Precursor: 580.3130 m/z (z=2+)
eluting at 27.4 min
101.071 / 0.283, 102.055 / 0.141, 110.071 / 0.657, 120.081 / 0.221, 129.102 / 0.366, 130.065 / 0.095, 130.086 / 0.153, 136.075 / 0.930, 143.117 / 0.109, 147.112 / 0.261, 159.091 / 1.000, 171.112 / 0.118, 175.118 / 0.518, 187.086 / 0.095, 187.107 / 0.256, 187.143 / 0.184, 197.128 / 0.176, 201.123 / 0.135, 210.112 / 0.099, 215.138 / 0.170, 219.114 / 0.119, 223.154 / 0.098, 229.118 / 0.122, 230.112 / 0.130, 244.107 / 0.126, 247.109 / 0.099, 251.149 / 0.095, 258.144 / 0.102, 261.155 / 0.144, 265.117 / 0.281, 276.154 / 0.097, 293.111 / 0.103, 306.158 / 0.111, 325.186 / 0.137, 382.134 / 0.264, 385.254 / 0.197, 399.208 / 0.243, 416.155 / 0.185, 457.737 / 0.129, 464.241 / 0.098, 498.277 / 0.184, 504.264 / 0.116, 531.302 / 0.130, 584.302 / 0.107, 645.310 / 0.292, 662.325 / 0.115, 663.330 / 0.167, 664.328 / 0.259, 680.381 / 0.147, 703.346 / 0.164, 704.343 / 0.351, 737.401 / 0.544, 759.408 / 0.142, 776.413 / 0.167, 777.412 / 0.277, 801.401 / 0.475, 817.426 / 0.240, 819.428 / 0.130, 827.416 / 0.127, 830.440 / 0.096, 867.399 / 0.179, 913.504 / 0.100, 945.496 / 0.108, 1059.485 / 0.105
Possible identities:
1. LTQLAEVEEK: near certain, 99%
Theoretical neutral mass: 1158.6132 Da
Error: -1.5 ppm
Explained intensity: 21%
Bonds covered: 6 of 9
Specificity: one end was not made by the enzyme
Fragment assignments:
mz,ion
101.071,imm(Q)
102.055,imm(E)
129.102,y1-H2O
130.086,y1-NH3
147.112,y1
187.143,a2
197.128,b2-H2O
215.138,b2
258.144,y2-H2O
276.154,y2
325.186,b3-H2O
464.241,y8-H2O 2+
504.264,y4
704.343,y6
817.426,y7

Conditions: This one is from Actinia fragacea. Protein cleavage by trypsin. The instrument in this experiment was Q Exactive HF.